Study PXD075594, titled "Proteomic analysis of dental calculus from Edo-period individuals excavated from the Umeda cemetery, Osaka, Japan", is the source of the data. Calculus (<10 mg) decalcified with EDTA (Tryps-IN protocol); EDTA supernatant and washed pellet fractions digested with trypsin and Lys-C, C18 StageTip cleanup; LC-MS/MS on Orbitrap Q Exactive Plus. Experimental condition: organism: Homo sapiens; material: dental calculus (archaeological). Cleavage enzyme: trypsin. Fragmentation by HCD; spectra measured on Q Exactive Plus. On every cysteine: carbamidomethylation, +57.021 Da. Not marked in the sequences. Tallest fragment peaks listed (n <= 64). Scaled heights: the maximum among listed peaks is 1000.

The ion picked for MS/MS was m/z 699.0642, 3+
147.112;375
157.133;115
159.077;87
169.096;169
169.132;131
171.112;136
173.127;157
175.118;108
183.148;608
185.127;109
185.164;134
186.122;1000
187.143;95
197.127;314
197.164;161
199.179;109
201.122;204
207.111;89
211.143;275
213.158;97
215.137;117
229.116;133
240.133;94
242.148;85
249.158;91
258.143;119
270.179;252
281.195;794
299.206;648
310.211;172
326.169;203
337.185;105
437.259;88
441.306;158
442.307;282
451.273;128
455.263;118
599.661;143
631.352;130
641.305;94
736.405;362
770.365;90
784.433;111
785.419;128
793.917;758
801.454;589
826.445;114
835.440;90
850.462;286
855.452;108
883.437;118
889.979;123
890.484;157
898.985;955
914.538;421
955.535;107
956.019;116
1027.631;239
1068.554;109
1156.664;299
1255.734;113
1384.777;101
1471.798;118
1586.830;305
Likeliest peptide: GKLPIN(+0.98)SEVEILGIREAQK (0.50); GKLPLN(+0.98)SEVEILGIREAQK (0.50)
Mass alone cannot separate the I and L versions.
Precursor neutral mass: 2094.171 Da
Peaks accounted for for the leading candidate: 147.112 -> y1, 169.096 -> b2-NH3, 171.112 -> int LG, 183.148 -> int LP-CO, 186.122 -> b2, 201.122 -> int IN(+0.98)-CO, 211.143 -> int LP, 229.116 -> int IN(+0.98), 258.143 -> y2-NH3, 281.195 -> b3-H2O, 299.206 -> b3, 326.169 -> int PIN(+0.98), 599.661 -> y16^3, 631.352 -> y5, 736.405 -> y13^2, 784.433 -> y7-NH3, 793.917 -> y14^2, 801.454 -> y7, 850.462 -> y15^2, 889.979 -> y16-H2O^2, 890.484 -> y16-NH3^2, 898.985 -> y16^2, 914.538 -> y8, 955.535 -> y17^2, 1027.631 -> y9, 1068.554 -> b10, 1156.664 -> y10, 1255.734 -> y11, 1384.777 -> y12, 1471.798 -> y13, 1586.830 -> y14